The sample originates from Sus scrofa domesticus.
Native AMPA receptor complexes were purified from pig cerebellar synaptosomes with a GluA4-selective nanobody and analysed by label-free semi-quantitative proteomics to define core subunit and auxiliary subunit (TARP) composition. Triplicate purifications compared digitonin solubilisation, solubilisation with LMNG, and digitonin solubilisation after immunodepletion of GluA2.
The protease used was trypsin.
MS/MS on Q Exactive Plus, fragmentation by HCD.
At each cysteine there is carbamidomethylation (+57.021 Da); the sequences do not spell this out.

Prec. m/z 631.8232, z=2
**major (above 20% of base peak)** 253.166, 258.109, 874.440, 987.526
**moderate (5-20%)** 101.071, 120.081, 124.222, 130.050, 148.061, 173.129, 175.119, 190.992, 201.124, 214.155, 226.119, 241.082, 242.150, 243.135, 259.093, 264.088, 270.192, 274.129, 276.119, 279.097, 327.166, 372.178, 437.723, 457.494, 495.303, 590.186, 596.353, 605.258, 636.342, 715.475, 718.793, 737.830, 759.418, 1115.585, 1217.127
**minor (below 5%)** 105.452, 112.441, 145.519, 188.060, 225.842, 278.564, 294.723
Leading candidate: LRPQTYDLQE, probability 99%
Molecular formula: C55H87N15O19 | Calculated monoisotopic mass: 1261.6303 Da | Intensity explained: 70% | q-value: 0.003 | Termini: one end was not made by the enzyme | Order taken from the database: L1-R2, P3-Q4
Peak identities:
* 101.071 = imm Q
* 130.050 = y1-H2O
* 148.061 = y1
* 214.155 = LQ-CO internal
* 226.119 = PQ internal
* 242.150 = LQ internal
* 253.166 = b2-NH3
* 258.109 = y2-H2O
* 259.093 = y2-NH3
* 270.192 = b2
* 276.119 = y2
* 279.097 = YD internal
* 327.166 = PQT internal
* 372.178 = y3-NH3
* 437.723 = b7++
* 495.303 = b4
* 596.353 = b5
* 605.258 = PQTYD internal
* 759.418 = b6
* 874.440 = b7
* 987.526 = b8
* 1115.585 = b9